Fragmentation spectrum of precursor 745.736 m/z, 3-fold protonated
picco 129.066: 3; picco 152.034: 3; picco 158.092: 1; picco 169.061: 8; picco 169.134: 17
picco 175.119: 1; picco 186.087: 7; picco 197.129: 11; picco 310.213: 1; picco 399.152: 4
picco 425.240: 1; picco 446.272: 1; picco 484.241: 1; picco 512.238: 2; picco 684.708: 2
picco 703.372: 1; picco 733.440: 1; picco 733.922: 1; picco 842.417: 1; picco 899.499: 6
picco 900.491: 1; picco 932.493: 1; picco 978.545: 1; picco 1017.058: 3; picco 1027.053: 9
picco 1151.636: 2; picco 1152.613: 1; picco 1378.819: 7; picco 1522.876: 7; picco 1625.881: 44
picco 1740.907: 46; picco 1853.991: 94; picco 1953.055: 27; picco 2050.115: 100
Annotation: 175.119 = y1 +R | 446.272 = y4 +TLG | 703.372 = y7 +GAE | 899.499 = y9 +PV | 1378.819 = y13 | 1522.876 = y15 +GS | 1625.881 = y16 +C | 1740.907 = y17 +D | 1853.991 = y18 +L | 1953.055 = y19 +V | 2050.115 = y20 +P | 186.087 = b2 +GQ | 169.061 = b2-NH3 | 158.092 = a2 | 129.066 = internal-GA | 169.134 = internal-PV-CO | 197.129 = internal-PV | 310.213 = internal-PVL | 425.240 = internal-PVLD
Interpretation: GQPVLDCGSPIRIPVGAETLGR (confidence 0.99)
Modifications: none
Chemical formula: C96H163N29O30S
Calculated monoisotopic mass: 2234.1841 Da
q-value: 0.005
Observed mass: 2234.186 Da

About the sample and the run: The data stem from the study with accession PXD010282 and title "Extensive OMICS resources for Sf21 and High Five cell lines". The study's record names Spodoptera frugiperda and Trichoplusia ni. Sample conditions: strain: High Five; material: cells; extract: tryptic peptides, high pH reversed-phase prefractionated; method: MaxQuant Andromeda peak list, HCD FTMS. The digest was prepared with trypsin. These are deconvoluted peaks, so an ion of higher charge, the precursor included, can appear at its 1+ m/z.